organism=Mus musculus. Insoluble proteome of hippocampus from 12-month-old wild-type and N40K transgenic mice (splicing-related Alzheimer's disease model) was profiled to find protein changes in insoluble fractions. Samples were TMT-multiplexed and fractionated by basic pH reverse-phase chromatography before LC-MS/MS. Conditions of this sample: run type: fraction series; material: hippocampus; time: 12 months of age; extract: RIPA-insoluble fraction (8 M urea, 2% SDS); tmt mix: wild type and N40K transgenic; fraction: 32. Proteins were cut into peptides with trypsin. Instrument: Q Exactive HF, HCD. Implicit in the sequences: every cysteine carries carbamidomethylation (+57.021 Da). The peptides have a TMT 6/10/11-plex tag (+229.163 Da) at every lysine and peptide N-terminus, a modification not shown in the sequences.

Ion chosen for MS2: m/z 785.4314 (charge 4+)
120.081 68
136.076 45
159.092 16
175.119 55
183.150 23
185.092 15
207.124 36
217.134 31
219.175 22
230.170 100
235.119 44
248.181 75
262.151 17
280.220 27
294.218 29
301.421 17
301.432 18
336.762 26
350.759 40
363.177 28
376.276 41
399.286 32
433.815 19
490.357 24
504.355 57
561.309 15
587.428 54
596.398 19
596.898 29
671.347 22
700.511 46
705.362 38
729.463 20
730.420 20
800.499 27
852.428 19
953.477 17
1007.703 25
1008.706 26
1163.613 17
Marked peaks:
- intact tag, 230.170
- imm F, 120.081
- y1+, 175.119
- imm Y, 136.076
- b5+, 705.362
- y7+, 800.499
- y6+, 729.463
- b6+, 852.428
- b7+, 953.477
- b9+, 1163.613
- b3+, 561.309
Best hit: TTESGFTPLHIAAHYGNVNVATLLLNR
Posterior probability: 0.90
Mods: only the fixed ones
Bond coverage: 8 of 26
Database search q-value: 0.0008
Order taken from the database: T1-E3, S4-G5, P8-L9, H10-V20, T22-N26